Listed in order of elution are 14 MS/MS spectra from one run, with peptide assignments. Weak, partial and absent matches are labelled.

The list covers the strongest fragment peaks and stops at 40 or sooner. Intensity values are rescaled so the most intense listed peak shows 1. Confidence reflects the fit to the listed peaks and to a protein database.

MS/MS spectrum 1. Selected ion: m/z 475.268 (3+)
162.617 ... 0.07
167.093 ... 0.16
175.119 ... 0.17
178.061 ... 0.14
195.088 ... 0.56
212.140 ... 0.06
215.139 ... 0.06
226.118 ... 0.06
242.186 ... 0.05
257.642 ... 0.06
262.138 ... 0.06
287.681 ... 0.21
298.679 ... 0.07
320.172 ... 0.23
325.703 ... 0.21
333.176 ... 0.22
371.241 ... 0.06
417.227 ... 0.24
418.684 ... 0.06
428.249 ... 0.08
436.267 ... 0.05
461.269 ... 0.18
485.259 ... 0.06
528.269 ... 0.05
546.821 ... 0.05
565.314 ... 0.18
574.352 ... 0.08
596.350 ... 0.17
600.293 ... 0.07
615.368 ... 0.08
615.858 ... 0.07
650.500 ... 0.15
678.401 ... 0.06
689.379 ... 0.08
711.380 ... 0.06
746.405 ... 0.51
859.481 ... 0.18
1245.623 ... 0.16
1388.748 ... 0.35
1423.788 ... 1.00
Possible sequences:
* GHKLELGDLKADK, 0.99
Ions assigned: 167.093 -> y3++; 195.088 -> b2; 242.186 -> int(KL); 262.138 -> y2; 287.681 -> y5++; 333.176 -> y3; 428.249 -> int(DLKA); 436.267 -> b4; 461.269 -> y4; 565.314 -> b5; 574.352 -> y5; 615.368 -> y11++; 678.401 -> b6; 689.379 -> y6; 746.405 -> y7; 859.481 -> y8; 1423.788 -> prec

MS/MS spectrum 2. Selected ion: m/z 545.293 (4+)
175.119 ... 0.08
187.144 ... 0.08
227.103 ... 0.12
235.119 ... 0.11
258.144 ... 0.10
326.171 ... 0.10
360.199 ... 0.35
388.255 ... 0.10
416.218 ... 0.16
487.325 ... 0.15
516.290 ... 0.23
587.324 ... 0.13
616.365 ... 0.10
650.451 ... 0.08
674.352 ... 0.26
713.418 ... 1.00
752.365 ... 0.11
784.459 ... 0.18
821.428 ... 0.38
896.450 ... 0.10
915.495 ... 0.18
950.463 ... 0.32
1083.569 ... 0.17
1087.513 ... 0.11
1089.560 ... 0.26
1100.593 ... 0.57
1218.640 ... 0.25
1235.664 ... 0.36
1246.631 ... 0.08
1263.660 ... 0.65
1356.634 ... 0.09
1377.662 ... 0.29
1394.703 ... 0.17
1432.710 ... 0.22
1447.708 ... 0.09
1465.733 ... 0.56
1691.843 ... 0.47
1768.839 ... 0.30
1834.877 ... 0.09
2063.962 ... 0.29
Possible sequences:
* KKPHASVGTHGYMAPEVLQK, 0.90
Ions assigned: 227.103 -> int(PE); 235.119 -> int(PH); 258.144 -> y2-NH3; 326.171 -> int(PEV); 388.255 -> y3; 487.325 -> y4; 616.365 -> y5; 713.418 -> y6; 784.459 -> y7; 915.495 -> y8; 1083.569 -> b11-NH3; 1100.593 -> b11; 1235.664 -> a12; 1246.631 -> b12-NH3; 1263.660 -> b12; 1377.662 -> b13-NH3; 1394.703 -> b13; 1465.733 -> b14; 1691.843 -> b16
Looks chimeric with: LTGHHETSNIHEFSAGVANR (4+), giving 175.119 -> y1; 360.199 -> y3; 516.290 -> y5; 587.324 -> y6; 821.428 -> y8; 950.463 -> y9; 1356.634 -> b12; 1768.839 -> y16; 2063.962 -> y19

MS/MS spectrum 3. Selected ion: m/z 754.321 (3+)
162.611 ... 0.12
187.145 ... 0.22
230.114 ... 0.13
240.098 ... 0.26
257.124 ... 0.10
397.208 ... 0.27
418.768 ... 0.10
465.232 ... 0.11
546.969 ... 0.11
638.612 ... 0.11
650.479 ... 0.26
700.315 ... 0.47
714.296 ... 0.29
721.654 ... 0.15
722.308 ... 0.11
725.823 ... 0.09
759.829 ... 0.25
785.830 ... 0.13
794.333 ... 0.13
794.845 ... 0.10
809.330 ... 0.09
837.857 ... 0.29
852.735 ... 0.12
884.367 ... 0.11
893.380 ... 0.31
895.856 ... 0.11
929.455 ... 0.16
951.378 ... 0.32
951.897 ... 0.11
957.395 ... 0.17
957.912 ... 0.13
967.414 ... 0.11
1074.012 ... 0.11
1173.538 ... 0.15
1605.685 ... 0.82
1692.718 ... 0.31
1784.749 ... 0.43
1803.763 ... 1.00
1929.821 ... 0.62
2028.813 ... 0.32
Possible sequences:
* LTQQSSS[+79.9663]FEEDTKSTDSYK, 0.75
* LTQQS[+79.9663]SSFEEDTKSTDSYK, 0.05
* LTQQSS[+79.9663]SFEEDTKSTDSYK, 0.05
Same sequence; the site is what is uncertain.
Ions assigned, assuming the first: 187.145 -> a2; 397.208 -> y3; 465.232 -> y8++; 700.315 -> y6; 759.829 -> y13-H3PO4++; 895.856 -> y15++; 929.455 -> y8; 1605.685 -> y14-H3PO4; 1692.718 -> y15-H3PO4; 2028.813 -> y17-H2O

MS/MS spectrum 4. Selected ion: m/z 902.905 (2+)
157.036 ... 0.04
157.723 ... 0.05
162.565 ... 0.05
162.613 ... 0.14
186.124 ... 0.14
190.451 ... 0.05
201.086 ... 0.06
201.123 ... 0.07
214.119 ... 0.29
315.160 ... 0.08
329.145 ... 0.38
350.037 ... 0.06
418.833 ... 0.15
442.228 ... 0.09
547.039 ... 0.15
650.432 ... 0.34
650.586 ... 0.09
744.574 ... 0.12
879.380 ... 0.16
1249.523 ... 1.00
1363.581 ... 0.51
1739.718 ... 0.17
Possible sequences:
* NVDINPC[+57.0215]IEESDGSQK, 0.90
Ions assigned: 186.124 -> a2; 214.119 -> b2; 329.145 -> b3; 442.228 -> b4; 879.380 -> y8; 1249.523 -> y11; 1363.581 -> y12

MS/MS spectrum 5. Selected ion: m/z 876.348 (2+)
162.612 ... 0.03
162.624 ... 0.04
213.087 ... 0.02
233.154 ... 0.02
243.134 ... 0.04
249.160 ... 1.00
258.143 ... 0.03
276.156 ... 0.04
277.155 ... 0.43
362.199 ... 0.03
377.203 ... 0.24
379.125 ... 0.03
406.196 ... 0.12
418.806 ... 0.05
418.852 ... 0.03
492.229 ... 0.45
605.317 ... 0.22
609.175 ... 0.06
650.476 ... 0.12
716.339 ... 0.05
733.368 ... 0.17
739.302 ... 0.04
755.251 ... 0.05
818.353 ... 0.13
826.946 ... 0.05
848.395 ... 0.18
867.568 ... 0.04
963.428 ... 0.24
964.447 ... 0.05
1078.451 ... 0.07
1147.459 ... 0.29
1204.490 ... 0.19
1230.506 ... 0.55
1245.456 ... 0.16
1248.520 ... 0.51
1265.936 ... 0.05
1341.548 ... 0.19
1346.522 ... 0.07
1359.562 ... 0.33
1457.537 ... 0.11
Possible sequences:
* YLETS[+79.9663]DDDQIDTEK, 0.99
Ions assigned: 243.134 -> int(LE); 249.160 -> a2; 258.143 -> y2-H2O; 276.156 -> y2; 277.155 -> b2; 377.203 -> y3; 406.196 -> b3; 492.229 -> y4; 605.317 -> y5; 716.339 -> y6-NH3; 733.368 -> y6; 848.395 -> y7; 963.428 -> y8; 1078.451 -> y9; 1147.459 -> y10-H3PO4; 1245.456 -> y10; 1248.520 -> y11-H3PO4; 1346.522 -> y11; 1457.537 -> y12-H2O

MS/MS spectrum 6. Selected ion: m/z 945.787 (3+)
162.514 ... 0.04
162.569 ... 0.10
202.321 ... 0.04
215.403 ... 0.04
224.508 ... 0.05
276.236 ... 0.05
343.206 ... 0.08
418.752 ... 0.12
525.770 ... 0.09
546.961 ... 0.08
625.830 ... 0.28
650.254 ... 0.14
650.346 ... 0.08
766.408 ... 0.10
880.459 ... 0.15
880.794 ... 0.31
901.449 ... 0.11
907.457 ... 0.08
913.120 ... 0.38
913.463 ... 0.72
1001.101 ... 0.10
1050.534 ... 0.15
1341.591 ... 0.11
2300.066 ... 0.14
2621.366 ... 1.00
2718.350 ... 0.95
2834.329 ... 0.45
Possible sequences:
* SVRPIQS[+79.9663]STTS[+79.9663]PAISIHELGHTGATK, 0.15
* SVRPIQSS[+79.9663]TTS[+79.9663]PAISIHELGHTGATK, 0.15
* SVRPIQSSTT[+79.9663]S[+79.9663]PAISIHELGHTGATK, 0.05
* SVRPIQSST[+79.9663]TS[+79.9663]PAISIHELGHTGATK, 0.05
Same sequence; the site is what is uncertain.
Ions assigned, assuming the first: 343.206 -> b3; 525.770 -> y10++; 625.830 -> y12++; 766.408 -> y15++; 913.120 -> prec-H3PO4+++; 913.463 -> y9; 1050.534 -> y10

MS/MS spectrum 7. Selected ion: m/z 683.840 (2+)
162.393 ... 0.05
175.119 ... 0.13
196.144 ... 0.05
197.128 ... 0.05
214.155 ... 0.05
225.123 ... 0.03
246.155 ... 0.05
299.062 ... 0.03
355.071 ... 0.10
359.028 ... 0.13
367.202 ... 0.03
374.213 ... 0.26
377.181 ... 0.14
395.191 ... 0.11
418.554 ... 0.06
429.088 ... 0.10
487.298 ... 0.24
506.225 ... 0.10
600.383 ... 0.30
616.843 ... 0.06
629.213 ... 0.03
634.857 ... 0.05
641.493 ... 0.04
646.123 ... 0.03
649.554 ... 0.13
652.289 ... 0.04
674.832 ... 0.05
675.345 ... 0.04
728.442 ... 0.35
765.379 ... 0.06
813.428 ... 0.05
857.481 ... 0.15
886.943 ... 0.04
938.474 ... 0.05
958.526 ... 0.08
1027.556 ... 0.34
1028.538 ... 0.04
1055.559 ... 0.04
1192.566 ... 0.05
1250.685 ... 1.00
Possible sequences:
* QLS[+79.9663]TEQLIQAR, 0.98
Ions assigned: 175.119 -> y1; 214.155 -> a2; 225.123 -> b2-NH3; 246.155 -> y2; 374.213 -> y3; 487.298 -> y4; 600.383 -> y5; 634.857 -> prec-H3PO4++; 674.832 -> prec-H2O++; 728.442 -> y6; 857.481 -> y7; 958.526 -> y8; 1027.556 -> y9-H3PO4; 1192.566 -> b10

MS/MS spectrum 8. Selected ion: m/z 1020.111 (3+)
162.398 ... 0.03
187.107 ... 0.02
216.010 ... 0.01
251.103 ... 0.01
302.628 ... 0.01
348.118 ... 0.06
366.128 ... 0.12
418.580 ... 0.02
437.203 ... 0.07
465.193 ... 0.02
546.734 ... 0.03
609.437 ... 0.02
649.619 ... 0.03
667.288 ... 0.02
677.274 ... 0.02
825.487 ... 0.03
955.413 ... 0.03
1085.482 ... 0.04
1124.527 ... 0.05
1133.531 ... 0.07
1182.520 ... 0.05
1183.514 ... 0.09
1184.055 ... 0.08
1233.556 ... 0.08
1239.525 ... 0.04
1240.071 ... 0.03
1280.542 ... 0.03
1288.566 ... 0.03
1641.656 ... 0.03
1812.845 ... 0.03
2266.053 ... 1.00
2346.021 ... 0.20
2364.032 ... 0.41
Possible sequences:
* YSDVETPPSATGYSYAEDSDSGVRS[+79.9663]PLK, 0.70
* YSDVETPPSATGYSYAEDSDS[+79.9663]GVRSPLK, 0.10
Same sequence; the site is what is uncertain.
Ions assigned, assuming the first: 251.103 -> b2; 348.118 -> b3-H2O; 366.128 -> b3; 437.203 -> a4; 465.193 -> b4; 677.274 -> b6-H2O; 825.487 -> y8-H3PO4; 1085.482 -> y20++; 1133.531 -> y22-H3PO4++; 1182.520 -> y22++; 1184.055 -> y23-H3PO4++; 1288.566 -> y24-H2O++; 1812.845 -> y17-H3PO4; 2266.053 -> y22-H3PO4; 2346.021 -> y22-H2O; 2364.032 -> y22

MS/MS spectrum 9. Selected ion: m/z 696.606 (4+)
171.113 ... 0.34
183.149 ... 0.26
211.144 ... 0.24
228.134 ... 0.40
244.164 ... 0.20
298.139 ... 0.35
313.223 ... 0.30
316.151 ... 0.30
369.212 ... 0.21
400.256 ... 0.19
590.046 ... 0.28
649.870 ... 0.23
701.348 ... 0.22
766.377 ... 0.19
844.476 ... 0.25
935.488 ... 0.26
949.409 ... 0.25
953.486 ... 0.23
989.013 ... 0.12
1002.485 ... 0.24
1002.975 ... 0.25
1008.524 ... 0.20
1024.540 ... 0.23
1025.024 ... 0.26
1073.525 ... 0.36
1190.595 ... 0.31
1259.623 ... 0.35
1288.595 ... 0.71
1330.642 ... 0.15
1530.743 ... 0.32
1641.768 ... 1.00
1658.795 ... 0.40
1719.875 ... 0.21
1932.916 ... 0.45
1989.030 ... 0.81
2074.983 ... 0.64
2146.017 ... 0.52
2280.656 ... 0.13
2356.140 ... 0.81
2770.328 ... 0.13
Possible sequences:
* GLGISPLAAADGASVSKPEISVSAHGS[+79.9663]PK, 0.60
* GLGISPLAAADGASVSKPEIS[+79.9663]VSAHGSPK, 0.20
* GLGISPLAAADGASVSKPEISVS[+79.9663]AHGSPK, 0.10
Same sequence; the site is what is uncertain.
Ions assigned, assuming the first: 171.113 -> b2; 183.149 -> int(PL-CO); 211.144 -> int(PL); 228.134 -> b3; 244.164 -> y2; 369.212 -> int(SPLA); 949.409 -> y9; 953.486 -> y20-H3PO4++; 989.013 -> y21-H3PO4++; 1002.485 -> y20++; 1024.540 -> y22-H3PO4++; 1073.525 -> y22++; 1190.595 -> y12-H3PO4; 1288.595 -> y12; 1719.875 -> y18-H3PO4; 1932.916 -> y19; 2074.983 -> y21; 2146.017 -> y22; 2356.140 -> y24

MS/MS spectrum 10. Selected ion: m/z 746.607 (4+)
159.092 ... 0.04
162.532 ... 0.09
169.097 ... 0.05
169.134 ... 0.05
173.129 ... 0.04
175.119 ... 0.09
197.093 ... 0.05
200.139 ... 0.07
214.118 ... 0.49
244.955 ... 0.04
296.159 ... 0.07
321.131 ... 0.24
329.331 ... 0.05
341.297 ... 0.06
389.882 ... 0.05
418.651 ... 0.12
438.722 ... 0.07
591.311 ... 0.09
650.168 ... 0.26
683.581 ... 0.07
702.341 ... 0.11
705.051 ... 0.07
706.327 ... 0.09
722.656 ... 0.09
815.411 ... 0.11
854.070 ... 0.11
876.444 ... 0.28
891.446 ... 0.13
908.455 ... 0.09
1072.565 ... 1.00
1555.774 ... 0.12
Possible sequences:
* VNIDLSGRFS[+79.9663]PDSLTNDPVGLDHAAHR, 0.35
* VNIDLSGRFSPDS[+79.9663]LTNDPVGLDHAAHR, 0.10
* VNIDLS[+79.9663]GRFSPDSLTNDPVGLDHAAHR, 0.10
* VNIDLSGRFSPDSLT[+79.9663]NDPVGLDHAAHR, 0.05
Same sequence; the site is what is uncertain.
Ions assigned, assuming the first: 175.119 -> y1; 197.093 -> b2-NH3; 214.118 -> b2; 296.159 -> y5++; 438.722 -> y8++; 591.311 -> y5; 876.444 -> y8; 1072.565 -> y10

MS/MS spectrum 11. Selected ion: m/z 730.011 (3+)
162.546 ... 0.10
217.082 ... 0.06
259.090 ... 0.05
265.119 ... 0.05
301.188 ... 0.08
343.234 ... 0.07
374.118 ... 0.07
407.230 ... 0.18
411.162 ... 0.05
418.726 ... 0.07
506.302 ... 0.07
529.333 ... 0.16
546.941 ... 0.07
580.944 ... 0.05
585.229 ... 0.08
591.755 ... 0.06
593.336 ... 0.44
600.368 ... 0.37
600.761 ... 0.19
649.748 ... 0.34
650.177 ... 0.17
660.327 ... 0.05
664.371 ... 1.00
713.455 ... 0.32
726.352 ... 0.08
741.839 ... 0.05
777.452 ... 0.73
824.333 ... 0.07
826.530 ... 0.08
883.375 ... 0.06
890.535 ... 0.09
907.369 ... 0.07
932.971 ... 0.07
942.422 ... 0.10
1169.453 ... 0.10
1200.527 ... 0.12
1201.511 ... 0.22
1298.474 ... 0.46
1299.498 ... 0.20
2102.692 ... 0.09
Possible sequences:
* S[+79.9663]NSGRELTDEEILASVM[+15.9949]IK, 0.80
* SNS[+79.9663]GRELTDEEILASVM[+15.9949]IK, 0.15
Same sequence; the site is what is uncertain.
Ions assigned, assuming the first: 217.082 -> int(TD); 343.234 -> y3-CH4SO; 374.118 -> int(DEE); 407.230 -> y3; 506.302 -> y4; 529.333 -> y5-CH4SO; 585.229 -> b10++; 593.336 -> y5; 600.368 -> y6-CH4SO; 600.761 -> b11-H3PO4++; 649.748 -> b11++; 664.371 -> y6; 713.455 -> y7-CH4SO; 726.352 -> b7-H3PO4; 777.452 -> y7; 824.333 -> b7; 890.535 -> y8; 907.369 -> b8-H2O; 942.422 -> b9-H3PO4; 1169.453 -> b10; 1200.527 -> b11-H3PO4; 1298.474 -> b11

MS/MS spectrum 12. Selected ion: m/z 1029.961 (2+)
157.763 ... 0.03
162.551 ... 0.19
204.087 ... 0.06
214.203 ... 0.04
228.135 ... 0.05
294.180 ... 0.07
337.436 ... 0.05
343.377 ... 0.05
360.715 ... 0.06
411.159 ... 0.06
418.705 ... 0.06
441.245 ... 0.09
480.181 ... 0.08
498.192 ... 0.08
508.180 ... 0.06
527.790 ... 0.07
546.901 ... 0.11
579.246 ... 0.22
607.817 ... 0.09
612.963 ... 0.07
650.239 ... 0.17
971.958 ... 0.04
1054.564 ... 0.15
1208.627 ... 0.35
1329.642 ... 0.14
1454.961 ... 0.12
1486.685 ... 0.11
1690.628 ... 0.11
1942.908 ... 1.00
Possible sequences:
* [-17.0265]-QQGNSVSS[+79.9663]PKDNVDVFFK, 0.65
* [-17.0265]-QQGNSVS[+79.9663]SPKDNVDVFFK, 0.10
* [-17.0265]-QQGNS[+79.9663]VSSPKDNVDVFFK, 0.10
Same sequence; the site is what is uncertain.
Ions assigned, assuming the first: 294.180 -> y2; 411.159 -> b4; 441.245 -> y3; 480.181 -> b5-H2O; 498.192 -> b5; 508.180 -> int(S[+79.9663]PKD); 579.246 -> b6-H2O; 1208.627 -> y10

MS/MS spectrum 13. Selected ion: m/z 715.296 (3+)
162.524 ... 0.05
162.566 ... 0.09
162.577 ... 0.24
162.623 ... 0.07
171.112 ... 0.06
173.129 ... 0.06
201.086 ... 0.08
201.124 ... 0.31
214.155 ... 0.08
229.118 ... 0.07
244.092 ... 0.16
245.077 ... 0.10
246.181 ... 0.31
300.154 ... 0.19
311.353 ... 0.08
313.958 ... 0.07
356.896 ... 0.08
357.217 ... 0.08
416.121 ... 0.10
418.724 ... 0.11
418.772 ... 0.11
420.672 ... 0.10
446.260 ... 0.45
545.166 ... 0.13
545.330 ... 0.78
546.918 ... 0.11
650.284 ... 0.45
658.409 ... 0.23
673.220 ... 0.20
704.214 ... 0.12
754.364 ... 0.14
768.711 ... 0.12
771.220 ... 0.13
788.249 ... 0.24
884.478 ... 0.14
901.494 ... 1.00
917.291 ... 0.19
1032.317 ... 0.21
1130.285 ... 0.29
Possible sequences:
* ADS[+79.9663]C[+57.0215]EQDEDIDQIVAEVK, 0.99
Ions assigned: 171.112 -> int(VA); 201.086 -> int(AE); 201.124 -> int(DI-CO); 229.118 -> int(DI); 244.092 -> int(QD); 245.077 -> int(DE); 246.181 -> y2; 300.154 -> int(VAE); 357.217 -> y3-H2O; 416.121 -> b4-H3PO4; 446.260 -> y4; 545.166 -> b5-H3PO4; 545.330 -> y5; 658.409 -> y6; 673.220 -> b6-H3PO4; 788.249 -> b7-H3PO4; 884.478 -> y8-NH3; 901.494 -> y8; 917.291 -> b8-H3PO4; 1032.317 -> b9-H3PO4; 1130.285 -> b9

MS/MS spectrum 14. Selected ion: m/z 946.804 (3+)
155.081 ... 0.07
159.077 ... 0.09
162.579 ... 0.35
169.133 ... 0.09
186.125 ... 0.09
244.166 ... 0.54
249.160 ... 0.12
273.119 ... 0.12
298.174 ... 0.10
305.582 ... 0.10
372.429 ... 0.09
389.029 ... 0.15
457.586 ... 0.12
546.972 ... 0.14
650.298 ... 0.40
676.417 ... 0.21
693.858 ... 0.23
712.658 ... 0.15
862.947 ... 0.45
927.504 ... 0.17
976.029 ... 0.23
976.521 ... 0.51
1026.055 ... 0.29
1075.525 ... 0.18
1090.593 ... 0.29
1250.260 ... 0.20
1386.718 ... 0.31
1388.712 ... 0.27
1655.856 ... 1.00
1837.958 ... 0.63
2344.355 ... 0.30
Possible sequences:
* ASGQAFEVILS[+79.9663]PTAPDAKGEFPLSTPK, 0.90
Ions assigned: 159.077 -> b2; 186.125 -> int(KG); 244.166 -> y2; 273.119 -> int(SGQ); 298.174 -> int(PLS); 693.858 -> y13++; 862.947 -> y17-H3PO4++; 976.029 -> y19-H3PO4++; 1386.718 -> y13; 1655.856 -> y16; 1837.958 -> y18-H3PO4

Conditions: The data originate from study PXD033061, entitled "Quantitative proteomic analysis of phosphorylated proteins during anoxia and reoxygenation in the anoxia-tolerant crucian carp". Sample from Carassius carassius. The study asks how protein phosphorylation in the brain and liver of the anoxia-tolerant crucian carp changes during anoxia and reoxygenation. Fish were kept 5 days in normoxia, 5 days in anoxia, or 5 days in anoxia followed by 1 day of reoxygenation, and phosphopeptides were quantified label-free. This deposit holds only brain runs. Experimental condition: material: brain; extract: phosphopeptides (TiO2 enrichment). The digesting enzyme was trypsin. Instrument | Q Exactive.